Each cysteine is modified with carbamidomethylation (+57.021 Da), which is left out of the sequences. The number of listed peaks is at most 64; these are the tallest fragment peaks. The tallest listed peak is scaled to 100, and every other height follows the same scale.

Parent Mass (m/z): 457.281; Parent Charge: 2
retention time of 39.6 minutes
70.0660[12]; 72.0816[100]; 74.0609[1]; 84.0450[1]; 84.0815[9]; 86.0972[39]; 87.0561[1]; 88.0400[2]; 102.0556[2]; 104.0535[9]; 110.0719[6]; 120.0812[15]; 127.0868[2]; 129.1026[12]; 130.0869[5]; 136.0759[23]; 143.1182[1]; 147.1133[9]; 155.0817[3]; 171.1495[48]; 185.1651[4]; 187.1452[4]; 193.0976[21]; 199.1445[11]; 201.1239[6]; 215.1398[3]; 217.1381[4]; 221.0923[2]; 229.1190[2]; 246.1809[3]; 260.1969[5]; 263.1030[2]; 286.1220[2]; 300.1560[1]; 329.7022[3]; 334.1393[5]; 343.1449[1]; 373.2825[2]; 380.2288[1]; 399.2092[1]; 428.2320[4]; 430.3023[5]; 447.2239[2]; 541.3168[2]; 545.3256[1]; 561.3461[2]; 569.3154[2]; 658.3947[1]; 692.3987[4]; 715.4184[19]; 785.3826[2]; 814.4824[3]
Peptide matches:
1) VVGPMGLLK: firm, 99%
Modified residues: none
Backbone bonds with an ion: 8 of 8
Protein: Multidrug resistance-associated protein 1 (Abcc1, O35379)
Position in protein: 810-818
Order not shown by the fragments: none
Annotation:
70.0660[12] P immonium; 72.0816[100] V immonium; 74.0609[1] n/a; 84.0450[1] n/a; 84.0815[9] K-NH3 immonium; 86.0972[39] L/I immonium; 87.0561[1] n/a; 88.0400[2] n/a; 102.0556[2] n/a; 104.0535[9] M immonium; 110.0719[6] n/a; 120.0812[15] n/a; 127.0868[2] internal-GP-CO; 129.1026[12] y1-H2O; 130.0869[5] y1-NH3; 136.0759[23] n/a; 143.1182[1] n/a; 147.1133[9] y1; 155.0817[3] internal-GP; 171.1495[48] a2; 185.1651[4] n/a; 187.1452[4] n/a; 193.0976[21] n/a; 199.1445[11] b2; 201.1239[6] n/a; 215.1398[3] n/a; 217.1381[4] n/a; 221.0923[2] n/a; 229.1190[2] n/a; 246.1809[3] n/a; 260.1969[5] y2; 263.1030[2] n/a; 286.1220[2] internal-GPM; 300.1560[1] n/a; 329.7022[3] y6 2+; 334.1393[5] n/a; 343.1449[1] internal-GPMG; 373.2825[2] y3; 380.2288[1] n/a; 399.2092[1] internal-PMGL; 428.2320[4] n/a; 430.3023[5] y4; 447.2239[2] n/a; 541.3168[2] n/a; 545.3256[1] n/a; 561.3461[2] y5; 569.3154[2] n/a; 658.3947[1] y6; 692.3987[4] n/a; 715.4184[19] y7; 785.3826[2] n/a; 814.4824[3] y8

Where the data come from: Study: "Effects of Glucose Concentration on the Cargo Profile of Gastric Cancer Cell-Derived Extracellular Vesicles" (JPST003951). Source species: Mus musculus. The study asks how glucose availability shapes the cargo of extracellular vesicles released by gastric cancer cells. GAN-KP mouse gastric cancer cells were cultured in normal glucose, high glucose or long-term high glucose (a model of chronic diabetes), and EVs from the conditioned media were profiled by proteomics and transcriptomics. The proteins had been digested by trypsin. Acquisition instrument: Q Exactive.